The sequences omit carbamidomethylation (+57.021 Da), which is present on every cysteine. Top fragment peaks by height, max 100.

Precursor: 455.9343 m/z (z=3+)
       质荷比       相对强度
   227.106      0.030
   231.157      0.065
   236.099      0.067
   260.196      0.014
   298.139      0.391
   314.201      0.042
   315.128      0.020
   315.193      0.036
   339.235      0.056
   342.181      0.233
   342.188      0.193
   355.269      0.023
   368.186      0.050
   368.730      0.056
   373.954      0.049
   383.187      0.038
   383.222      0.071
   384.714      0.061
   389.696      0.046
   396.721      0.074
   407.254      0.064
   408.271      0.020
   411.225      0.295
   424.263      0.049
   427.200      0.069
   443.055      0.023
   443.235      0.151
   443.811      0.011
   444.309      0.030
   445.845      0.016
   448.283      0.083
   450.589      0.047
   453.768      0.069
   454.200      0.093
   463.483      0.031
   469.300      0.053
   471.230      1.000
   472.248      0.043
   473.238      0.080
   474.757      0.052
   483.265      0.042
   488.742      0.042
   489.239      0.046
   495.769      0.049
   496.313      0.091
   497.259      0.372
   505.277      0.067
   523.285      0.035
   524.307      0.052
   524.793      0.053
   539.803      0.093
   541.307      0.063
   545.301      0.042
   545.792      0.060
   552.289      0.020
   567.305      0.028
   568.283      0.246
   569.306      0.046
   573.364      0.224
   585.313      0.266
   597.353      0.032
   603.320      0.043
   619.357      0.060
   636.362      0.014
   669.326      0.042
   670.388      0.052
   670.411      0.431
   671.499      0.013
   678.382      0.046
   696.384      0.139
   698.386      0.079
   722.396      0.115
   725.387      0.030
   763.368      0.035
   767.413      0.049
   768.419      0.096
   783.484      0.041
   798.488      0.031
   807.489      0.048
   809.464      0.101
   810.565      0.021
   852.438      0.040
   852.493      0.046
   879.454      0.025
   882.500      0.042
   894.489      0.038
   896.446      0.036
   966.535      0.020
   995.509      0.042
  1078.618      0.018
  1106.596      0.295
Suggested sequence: RGQEPKPEALLK [confident]
Matched intensity: 52% | Backbone bonds with an ion: 7 of 11 | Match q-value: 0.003 | Observed mass: 1364.781 Da | Termini: one end was not made by the enzyme
Fragment annotation: y2+ 260.20, PEA internal 298.14, GQE internal 315.13, b3+ 342.19, y3-H2O+ 355.27, PEAL internal 411.23, a4+ 443.24, y8++ 448.28, b4-NH3+ 454.20, b4+ 471.23, b9-NH3++ 488.74, b9-NH3++ iso1 489.24, b9++ 497.26, PKPEA internal 523.29, PEALL internal 524.31, b5+ 568.28, y5+ 573.36, y6+ 670.41, b6+ 696.38, b10+ 1106.60

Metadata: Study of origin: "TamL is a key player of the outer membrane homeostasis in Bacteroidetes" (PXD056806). The biological source of the sample is Flavobacterium johnsoniae. Conditions of this sample: medium: CYE medium. Proteolytic enzyme: trypsin. The mass spectrometer used for acquisition was timsTOF Pro.